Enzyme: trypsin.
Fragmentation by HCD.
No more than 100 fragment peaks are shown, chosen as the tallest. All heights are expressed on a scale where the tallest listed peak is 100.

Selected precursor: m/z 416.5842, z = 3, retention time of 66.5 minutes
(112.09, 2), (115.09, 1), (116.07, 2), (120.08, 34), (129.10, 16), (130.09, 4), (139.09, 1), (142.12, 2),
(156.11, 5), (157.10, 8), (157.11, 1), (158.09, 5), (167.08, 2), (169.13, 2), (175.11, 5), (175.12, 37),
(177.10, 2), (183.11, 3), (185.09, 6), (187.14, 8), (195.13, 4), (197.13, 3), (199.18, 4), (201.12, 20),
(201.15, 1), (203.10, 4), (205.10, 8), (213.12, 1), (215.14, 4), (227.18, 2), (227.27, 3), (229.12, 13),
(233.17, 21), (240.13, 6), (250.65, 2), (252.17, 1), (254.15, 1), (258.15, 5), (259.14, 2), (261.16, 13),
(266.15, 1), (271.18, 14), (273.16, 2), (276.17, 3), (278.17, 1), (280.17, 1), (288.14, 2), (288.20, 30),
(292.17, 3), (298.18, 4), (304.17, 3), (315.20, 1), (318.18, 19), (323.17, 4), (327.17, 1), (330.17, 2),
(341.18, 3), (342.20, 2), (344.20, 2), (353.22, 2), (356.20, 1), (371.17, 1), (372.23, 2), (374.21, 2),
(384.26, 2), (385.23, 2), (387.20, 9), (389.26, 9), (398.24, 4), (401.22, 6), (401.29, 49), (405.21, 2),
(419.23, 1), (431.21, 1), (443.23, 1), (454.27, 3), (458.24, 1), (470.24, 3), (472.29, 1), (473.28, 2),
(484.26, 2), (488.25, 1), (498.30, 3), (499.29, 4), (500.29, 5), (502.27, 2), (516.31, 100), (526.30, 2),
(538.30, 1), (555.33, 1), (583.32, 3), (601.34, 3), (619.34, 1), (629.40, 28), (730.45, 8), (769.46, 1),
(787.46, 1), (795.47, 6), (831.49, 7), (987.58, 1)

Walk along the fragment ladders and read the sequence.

The uncharged mass of the precursor at m/z 416.5842 (3+) is 1246.731 Da.

Stepping through the y ions from the C-terminus, beginning from water plus a proton (19.018):
y1 175.12: +156.10 = R
y2 288.20: +113.08 = L/I
y3 401.29: +113.09 = L/I
y4 516.31: +115.02 = D
y5 629.40: +113.09 = L/I
y6 730.45: +101.05 = T
y7 831.49: +101.04 = T
y? 987.58: +156.09 = maybe R, or G + V; order not shown
Remaining mass between the last y ion and MH+: 260.16 = maybe F + L/I; order not shown

b series from the N-terminal end, starting value H+ (1.007):
b2 261.16: +260.15 = maybe F + L/I; order not shown
b3 318.18: +57.02 = G
b? 619.34: +301.16 = a gap (residues unknown)

From b 318.18, y 831.49 and the neutral mass: 99.08 = V

Reading, N- to C-terminus: (260.15 Da)GVTTLDLLR (unresolved stretches are given as masses). Read L as L or I.

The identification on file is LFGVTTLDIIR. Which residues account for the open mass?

Gap 260.15 -> LF (260.152)
Whole peptide: calculated 1246.729 Da, measured 1246.731.

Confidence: high, 99%
Identified fragments:
y1: 175.12
y2: 288.20
y3: 401.29
y3²⁺: 201.15
y4: 516.31
y5: 629.40
y5²⁺: 315.20
y6: 730.45
y7: 831.49
y9: 987.58
b2: 261.16
b3: 318.18
b6: 619.34
y1-H2O: 157.11
y1-NH3: 158.09
y2-NH3: 271.18
y3-NH3: 384.26
y4-H2O: 498.30
y4-NH3: 499.29
b5-H2O: 500.29
b6-H2O: 601.34
a2: 233.17
internal-GV-CO: 129.10
internal-GV: 157.10
internal-TT-CO: 175.11
internal-FG-CO: 177.10
internal-VT-H2O: 183.11
internal-TT-H2O: 185.09
internal-TL-CO: 187.14
internal-TL-H2O: 197.13
internal-II-CO: 199.18
internal-VT: 201.12
internal-TT: 203.10
internal-FG: 205.10
internal-TL: 215.14
internal-II: 227.18
internal-LD: 229.12
internal-GVT-H2O: 240.13
internal-GVT: 258.15
internal-FGV: 304.17
internal-TLD: 330.17
internal-LDI: 342.20
internal-FGVT: 405.21
internal-TTLD: 431.21
imm(R-NH3): 112.09
imm(F): 120.08